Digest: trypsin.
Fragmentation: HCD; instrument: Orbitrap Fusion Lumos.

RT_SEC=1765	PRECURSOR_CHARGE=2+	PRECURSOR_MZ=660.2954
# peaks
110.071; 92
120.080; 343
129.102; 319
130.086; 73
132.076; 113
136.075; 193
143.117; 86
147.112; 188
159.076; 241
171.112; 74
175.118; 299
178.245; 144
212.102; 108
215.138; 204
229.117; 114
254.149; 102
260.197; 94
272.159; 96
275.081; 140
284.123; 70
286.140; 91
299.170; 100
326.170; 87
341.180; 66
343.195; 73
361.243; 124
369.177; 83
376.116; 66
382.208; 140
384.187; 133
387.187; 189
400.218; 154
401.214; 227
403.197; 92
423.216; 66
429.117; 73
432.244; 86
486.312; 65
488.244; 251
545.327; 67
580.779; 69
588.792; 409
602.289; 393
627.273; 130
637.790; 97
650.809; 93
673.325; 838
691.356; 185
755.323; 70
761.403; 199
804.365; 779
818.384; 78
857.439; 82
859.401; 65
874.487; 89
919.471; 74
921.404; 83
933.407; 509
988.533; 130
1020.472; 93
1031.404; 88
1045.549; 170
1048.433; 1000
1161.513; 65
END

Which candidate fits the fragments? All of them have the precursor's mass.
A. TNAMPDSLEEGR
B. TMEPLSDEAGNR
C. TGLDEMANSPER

Final answer: C, TGLDEMANSPER.

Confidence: 99%
Explained peaks: {"175.118": "y1 +R", "401.214": "y3 +PE", "488.244": "y4 +S", "602.289": "y5 +N", "673.325": "y6 +A", "804.365": "y7 +M", "933.407": "y8 +E", "1048.433": "y9 +D", "1161.513": "y10 +L", "159.076": "b2 +TG", "272.159": "b3 +L", "387.187": "b4 +D", "384.187": "y3-NH3", "1031.404": "y9-NH3", "254.149": "b3-H2O", "369.177": "b4-H2O", "143.117": "int. GL-CO", "171.112": "int. GL", "229.117": "int. LD", "286.140": "int. GLD", "376.116": "int. DEM"}